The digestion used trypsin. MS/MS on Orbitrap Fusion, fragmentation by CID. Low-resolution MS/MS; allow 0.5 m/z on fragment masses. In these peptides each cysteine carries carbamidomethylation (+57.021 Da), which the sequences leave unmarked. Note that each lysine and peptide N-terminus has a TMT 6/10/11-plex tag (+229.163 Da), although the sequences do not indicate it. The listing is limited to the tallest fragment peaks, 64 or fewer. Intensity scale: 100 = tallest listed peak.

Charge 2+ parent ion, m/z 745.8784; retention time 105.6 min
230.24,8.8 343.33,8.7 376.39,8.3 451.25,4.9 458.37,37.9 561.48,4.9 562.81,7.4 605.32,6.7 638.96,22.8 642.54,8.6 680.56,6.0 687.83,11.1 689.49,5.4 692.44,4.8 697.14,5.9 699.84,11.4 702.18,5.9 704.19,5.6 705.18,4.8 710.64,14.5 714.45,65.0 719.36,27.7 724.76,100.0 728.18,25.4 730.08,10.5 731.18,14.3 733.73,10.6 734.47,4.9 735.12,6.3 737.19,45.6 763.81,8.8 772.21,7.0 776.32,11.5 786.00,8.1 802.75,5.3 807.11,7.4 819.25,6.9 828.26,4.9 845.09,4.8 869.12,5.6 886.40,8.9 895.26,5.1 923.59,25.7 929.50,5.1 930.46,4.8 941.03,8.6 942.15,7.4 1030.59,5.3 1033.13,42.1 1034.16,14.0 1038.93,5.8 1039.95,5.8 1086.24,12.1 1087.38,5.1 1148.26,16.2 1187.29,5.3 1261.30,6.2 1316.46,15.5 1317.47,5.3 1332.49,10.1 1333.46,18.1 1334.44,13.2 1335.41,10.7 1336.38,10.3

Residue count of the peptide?
Its length is 10 residues.

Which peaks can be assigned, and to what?
772.21 [y(6)], 886.40 [y(7)], 1033.13 [y(8)], 1148.26 [y(9)], 343.33 [b(1)], 458.37 [b(2)], 605.32 [b(3)], 719.36 [b(4)], 776.32 [b(5)], 923.59 [b(6)], 1086.24 [b(7)], 1187.29 [b(8)], 1316.46 [b(9)], 697.14 [y(5)-H2O], 869.12 [y(7)-NH3], 702.18 [b(4)-NH3], 1034.16 [y(8) isotope], 1087.38 [b(7) isotope], 1317.47 [b(9) isotope]

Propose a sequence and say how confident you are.
LDFNGFYTER (prob. 99%)

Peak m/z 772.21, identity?
At m/z 772.21 the ion is y(6), which denotes the last 6 residues (GFYTER), charge 1+.

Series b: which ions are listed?
b1, b2, b3, b4, b5, b6, b7, b8 and b9.

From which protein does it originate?
Gamma-tubulin complex component 2 (TUBGCP2, Q9BSJ2), residues 859 to 868.